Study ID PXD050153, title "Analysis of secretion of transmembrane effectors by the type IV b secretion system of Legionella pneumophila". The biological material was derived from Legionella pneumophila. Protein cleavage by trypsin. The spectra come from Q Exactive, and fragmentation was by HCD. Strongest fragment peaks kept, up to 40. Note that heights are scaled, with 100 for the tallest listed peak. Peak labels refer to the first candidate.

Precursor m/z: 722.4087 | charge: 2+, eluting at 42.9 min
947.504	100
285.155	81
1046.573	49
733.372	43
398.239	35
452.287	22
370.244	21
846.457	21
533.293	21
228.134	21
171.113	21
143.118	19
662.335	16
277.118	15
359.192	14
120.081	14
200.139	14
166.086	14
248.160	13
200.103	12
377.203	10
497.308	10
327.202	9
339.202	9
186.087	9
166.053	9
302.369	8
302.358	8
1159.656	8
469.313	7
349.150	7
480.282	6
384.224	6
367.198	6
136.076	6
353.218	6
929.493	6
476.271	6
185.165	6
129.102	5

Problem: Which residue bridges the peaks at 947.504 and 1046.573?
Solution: Subtraction gives 99.069, which matches the residue mass of valine (V) (99.068).

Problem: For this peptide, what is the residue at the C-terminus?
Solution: That is lysine (K).

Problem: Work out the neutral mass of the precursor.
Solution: By the relation M = (m/z − 1.00728) × 2, M is 1442.803 Da.

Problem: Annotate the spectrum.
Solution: 248.16 -> y2 | 377.20 -> y3 | 476.27 -> y4 | 533.29 -> y5 | 662.34 -> y6 | 733.37 -> y7 | 846.46 -> y8 | 947.50 -> y9 | 1046.57 -> y10 | 1159.66 -> y11 | 171.11 -> b2 | 285.16 -> b3 | 398.24 -> b4 | 497.31 -> b5 | 129.10 -> y1-H2O | 359.19 -> y3-H2O | 929.49 -> y9-H2O | 480.28 -> b5-NH3 | 143.12 -> a2 | 370.24 -> a4 | 469.31 -> a5 | 200.14 -> int(LN-CO) | 228.13 -> int(LN) | 327.20 -> int(NLV)

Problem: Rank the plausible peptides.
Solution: GLNLVTIAEGVETK (99%)